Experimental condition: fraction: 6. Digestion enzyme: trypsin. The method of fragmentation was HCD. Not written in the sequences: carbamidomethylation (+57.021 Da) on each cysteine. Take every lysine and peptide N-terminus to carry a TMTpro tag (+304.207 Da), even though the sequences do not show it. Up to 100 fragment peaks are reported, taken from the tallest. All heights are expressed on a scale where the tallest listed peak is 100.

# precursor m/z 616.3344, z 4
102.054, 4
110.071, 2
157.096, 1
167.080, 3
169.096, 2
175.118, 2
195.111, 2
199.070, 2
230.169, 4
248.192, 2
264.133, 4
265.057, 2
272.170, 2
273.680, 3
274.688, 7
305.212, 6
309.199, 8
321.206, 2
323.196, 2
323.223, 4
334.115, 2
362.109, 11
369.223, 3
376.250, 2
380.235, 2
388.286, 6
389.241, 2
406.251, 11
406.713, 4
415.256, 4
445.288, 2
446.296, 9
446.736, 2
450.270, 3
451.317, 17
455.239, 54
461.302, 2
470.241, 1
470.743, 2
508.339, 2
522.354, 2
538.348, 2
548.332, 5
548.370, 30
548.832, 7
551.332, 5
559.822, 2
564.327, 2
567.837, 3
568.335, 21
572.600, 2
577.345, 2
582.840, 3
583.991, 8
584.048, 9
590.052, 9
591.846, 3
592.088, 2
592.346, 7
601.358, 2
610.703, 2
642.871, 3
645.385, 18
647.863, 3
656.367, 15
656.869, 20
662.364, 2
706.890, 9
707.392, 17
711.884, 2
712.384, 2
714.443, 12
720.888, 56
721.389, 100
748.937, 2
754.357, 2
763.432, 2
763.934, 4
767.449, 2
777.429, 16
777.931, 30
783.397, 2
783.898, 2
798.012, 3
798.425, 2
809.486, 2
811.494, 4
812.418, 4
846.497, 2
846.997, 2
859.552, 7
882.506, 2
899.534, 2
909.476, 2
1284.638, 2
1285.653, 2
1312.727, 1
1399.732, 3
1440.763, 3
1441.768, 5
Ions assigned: y1 +K 451.317, y2 +P 548.370, y2++ 274.688, y4 +PS(+79.97) 812.418, y4++ 406.713, y5 +P 909.476, y5++ 455.239, b1 +A 376.250, b6 899.534, b6++ 450.270, b8++ +PV 548.332, b9++ +S 591.846, b10++ +E 656.367, b11 +E 1440.763, b11++ 720.888, b12++ +L 777.429, y3-H3PO4++ 309.199, y4-H3PO4 714.443, y5-H3PO4 811.494, y5-H3PO4++ 406.251, b6-NH3 882.506, b9-H2O++ 582.840, b11-H2O++ 711.884, internal-PPS(+79.97) 362.109, imm E 102.054, tag ion 305.212, b8++ isotope 548.832, b10++ isotope 656.869, b11-H2O++ isotope 712.384, b12++ isotope 777.931
ID: ARPAQAPVSEELPPS(+79.97)PK
Confidence: 99%
Elemental formula: C94[13C]14H179N24[15N]4O34P
Calculated monoisotopic mass: 2461.3227 Da
Mass error: -5.8 ppm
Bond coverage: 10 of 16
Order not shown by the fragments: R2-A6, P7-V8, P14-S15